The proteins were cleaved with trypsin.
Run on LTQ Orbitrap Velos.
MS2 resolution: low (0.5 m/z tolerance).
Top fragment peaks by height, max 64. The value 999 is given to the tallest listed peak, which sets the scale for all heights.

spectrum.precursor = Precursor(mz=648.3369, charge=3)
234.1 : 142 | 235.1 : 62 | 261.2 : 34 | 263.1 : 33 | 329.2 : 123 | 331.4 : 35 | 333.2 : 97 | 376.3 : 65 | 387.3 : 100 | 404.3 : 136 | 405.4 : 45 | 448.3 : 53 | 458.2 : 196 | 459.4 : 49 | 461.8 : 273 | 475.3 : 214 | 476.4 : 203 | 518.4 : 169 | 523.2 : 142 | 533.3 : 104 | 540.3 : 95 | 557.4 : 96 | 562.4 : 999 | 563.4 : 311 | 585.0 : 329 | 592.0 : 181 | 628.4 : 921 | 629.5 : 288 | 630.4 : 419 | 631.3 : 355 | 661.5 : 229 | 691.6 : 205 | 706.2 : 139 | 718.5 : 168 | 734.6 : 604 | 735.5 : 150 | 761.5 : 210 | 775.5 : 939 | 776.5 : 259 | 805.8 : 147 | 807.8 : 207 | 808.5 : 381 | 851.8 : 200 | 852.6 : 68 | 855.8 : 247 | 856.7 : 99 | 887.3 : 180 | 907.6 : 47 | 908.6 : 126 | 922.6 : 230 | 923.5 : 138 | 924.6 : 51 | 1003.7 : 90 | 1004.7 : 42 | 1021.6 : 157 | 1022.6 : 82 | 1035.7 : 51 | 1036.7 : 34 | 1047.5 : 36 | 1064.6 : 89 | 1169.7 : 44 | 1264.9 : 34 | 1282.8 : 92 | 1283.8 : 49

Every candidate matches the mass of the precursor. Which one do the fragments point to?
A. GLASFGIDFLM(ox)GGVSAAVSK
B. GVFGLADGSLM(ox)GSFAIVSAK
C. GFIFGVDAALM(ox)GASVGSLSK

It is A, GLASFGIDFLM(ox)GGVSAAVSK.

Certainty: 0.99
Fragment annotation:
234.1 → y2
329.2 → b4
331.4 → y7 2+
333.2 → y3
387.3 → y4-NH3
404.3 → y4
405.4 → y4 isotope
448.3 → a5
461.8 → y10 2+
475.3 → y5
518.4 → y11 2+
533.3 → b6
562.4 → y6
563.4 → y6 isotope
585.0 → b11 2+
592.0 → y12 2+
628.4 → b7-H2O
629.5 → b7-H2O isotope
661.5 → y7
691.6 → b14 2+
706.2 → y14 2+
718.5 → y8
734.6 → y15 2+
761.5 → b8
775.5 → y9
776.5 → y9 isotope
807.8 → y16 2+
851.8 → y17 2+
855.8 → b18 2+
887.3 → y18 2+
908.6 → b9
922.6 → y10
923.5 → y10 isotope
1003.7 → b10-H2O
1004.7 → b10-H2O isotope
1021.6 → b10
1022.6 → b10 isotope
1035.7 → y11
1036.7 → y11 isotope
1282.8 → b13
1283.8 → b13 isotope